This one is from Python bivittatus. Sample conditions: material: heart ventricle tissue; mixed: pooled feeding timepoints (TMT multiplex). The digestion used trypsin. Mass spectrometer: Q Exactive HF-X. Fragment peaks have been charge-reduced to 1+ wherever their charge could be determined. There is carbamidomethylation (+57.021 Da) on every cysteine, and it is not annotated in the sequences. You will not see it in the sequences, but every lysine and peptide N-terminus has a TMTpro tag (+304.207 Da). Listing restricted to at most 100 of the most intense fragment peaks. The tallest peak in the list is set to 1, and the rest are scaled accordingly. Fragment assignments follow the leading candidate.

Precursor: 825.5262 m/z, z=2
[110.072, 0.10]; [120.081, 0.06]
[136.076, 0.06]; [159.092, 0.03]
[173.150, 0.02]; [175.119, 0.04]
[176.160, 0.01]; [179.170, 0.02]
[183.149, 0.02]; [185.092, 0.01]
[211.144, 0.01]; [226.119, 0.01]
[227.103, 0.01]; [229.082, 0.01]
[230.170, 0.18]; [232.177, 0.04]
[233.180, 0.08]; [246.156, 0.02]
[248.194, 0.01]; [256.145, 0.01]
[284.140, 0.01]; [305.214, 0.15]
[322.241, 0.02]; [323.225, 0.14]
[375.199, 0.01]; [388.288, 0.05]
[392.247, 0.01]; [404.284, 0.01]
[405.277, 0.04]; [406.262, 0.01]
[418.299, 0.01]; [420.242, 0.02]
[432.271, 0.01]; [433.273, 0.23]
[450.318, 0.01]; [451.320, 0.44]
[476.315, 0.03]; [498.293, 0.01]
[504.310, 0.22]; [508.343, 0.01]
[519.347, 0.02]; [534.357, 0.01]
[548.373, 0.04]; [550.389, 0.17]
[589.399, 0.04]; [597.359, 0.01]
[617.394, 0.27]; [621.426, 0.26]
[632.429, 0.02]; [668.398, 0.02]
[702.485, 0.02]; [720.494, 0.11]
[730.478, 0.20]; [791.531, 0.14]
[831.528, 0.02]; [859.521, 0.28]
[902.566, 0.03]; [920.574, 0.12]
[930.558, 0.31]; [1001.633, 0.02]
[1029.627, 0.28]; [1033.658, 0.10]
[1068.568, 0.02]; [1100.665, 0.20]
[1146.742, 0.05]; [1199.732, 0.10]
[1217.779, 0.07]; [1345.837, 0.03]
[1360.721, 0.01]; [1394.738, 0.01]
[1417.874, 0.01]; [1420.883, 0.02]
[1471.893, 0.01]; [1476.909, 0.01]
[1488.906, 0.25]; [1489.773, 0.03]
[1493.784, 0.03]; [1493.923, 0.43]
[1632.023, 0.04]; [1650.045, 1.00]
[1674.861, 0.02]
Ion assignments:
y(1) 451.320
y(2) 550.389
y(3) 621.426
y(4) 720.494
y(5) 791.531
y(6) 920.574
y(7) 1033.658
y(8) 1146.742
y(9) 1217.779
b(1) 433.273
b(2) 504.310
b(3) 617.394
b(4) 730.478
b(5) 859.521
b(6) 930.558
b(7) 1029.627
b(8) 1100.665
b(9) 1199.732
y(4)-18 702.485
y(6)-18 902.566
a(1) 405.277
a(2) 476.315
a(3) 589.399
a(5) 831.528
a(7) 1001.633
parent 1650.045
whole tag 305.214
Match: QALLEAVAVK, 99%
PTMs: only the fixed ones
Formula: C63[13C]14H134N14[15N]4O20
Monoisotopic mass: 1649.0373 Da
Intensity explained: 69%
Cleavages seen: 9 of 9
From protein: Trafficking protein particle complex subunit 12 (TRAPPC12, A0A9F5IHJ2)
Position in protein: 781-790
Neutral mass: 1649.038 Da
Order not fixed by the main ion series: none